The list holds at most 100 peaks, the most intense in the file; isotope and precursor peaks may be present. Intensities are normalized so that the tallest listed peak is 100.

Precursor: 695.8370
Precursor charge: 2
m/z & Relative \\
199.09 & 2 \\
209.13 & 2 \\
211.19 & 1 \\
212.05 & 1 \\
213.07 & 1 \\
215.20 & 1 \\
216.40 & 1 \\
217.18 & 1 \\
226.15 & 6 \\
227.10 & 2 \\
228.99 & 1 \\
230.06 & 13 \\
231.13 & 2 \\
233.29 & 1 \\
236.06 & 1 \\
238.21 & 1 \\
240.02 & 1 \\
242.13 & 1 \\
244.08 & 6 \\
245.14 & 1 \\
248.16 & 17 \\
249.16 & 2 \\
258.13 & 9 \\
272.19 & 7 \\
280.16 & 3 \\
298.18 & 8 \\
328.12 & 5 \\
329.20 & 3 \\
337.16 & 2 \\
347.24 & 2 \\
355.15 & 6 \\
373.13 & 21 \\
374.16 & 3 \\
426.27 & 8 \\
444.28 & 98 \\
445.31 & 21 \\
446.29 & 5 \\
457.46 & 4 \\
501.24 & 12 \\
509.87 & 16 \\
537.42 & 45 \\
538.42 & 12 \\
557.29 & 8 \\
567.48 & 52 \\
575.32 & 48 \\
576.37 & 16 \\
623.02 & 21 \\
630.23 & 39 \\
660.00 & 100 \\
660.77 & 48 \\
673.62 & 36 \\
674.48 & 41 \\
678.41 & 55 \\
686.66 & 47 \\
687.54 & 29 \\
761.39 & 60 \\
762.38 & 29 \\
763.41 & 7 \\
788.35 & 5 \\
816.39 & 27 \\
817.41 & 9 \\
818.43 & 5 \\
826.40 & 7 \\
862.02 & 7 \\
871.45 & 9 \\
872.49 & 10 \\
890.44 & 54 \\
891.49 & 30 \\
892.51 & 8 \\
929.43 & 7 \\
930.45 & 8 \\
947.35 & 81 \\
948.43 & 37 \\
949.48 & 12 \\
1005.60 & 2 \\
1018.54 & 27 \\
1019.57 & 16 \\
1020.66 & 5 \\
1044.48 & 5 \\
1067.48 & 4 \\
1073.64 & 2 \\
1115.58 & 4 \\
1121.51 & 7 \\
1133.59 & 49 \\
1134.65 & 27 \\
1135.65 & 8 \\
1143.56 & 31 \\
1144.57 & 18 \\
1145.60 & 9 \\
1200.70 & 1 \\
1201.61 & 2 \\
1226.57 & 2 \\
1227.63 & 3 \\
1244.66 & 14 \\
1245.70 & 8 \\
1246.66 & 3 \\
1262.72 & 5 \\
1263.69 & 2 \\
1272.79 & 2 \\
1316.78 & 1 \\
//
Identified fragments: 248.16 -> y2 +TK, 347.24 -> y3 +V, 444.28 -> y4 +P, 575.32 -> y5 +M, 761.39 -> y6 +W, 890.44 -> y7 +E, 1018.54 -> y8 +K, 509.87 -> y8^2, 1133.59 -> y9 +D, 567.48 -> y9^2, 1262.72 -> y10 +E, 258.13 -> b2 +[+57.0215]-AE, 373.13 -> b3 +D, 501.24 -> b4 +K, 630.23 -> b5 +E, 816.39 -> b6 +W, 947.35 -> b7 +M, 1044.48 -> b8 +P, 1143.56 -> b9 +V, 1244.66 -> b10 +T, 426.27 -> y4-H2O, 557.29 -> y5-H2O, 872.49 -> y7-H2O, 355.15 -> b3-H2O, 929.43 -> b7-H2O, 930.45 -> b7-NH3, 1226.57 -> b10-H2O, 1227.63 -> b10-NH3, 788.35 -> a6, 230.06 -> a2 or y2-H2O, 623.02 -> b10^2 or y10-H2O^2, 686.66 -> precursor-H2O^2, 374.16 -> b3 13C, 445.31 -> y4 13C, 576.37 -> y5 13C, 762.38 -> y6 13C, 817.41 -> b6 13C, 891.49 -> y7 13C, 948.43 -> b7 13C, 1019.57 -> y8 13C, 1134.65 -> y9 13C, 1144.57 -> b9 13C, 1245.70 -> b10 13C, 1263.69 -> y10 13C
Candidate: [+57.0215]-AEDKEWMPVTK 45% / AE[+57.0215]DKEWMPVTK 25% / none of these 30%
The peaks do not settle the modification site.
Precursor neutral mass: 1389.659 Da

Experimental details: Organisms in this study: Homo sapiens and Mus musculus. Sample conditions: method: CID, ion trap MS/MS peak list (MaxQuant). The proteins had been digested by trypsin. The fragment scans are low resolution (about ±0.5 m/z).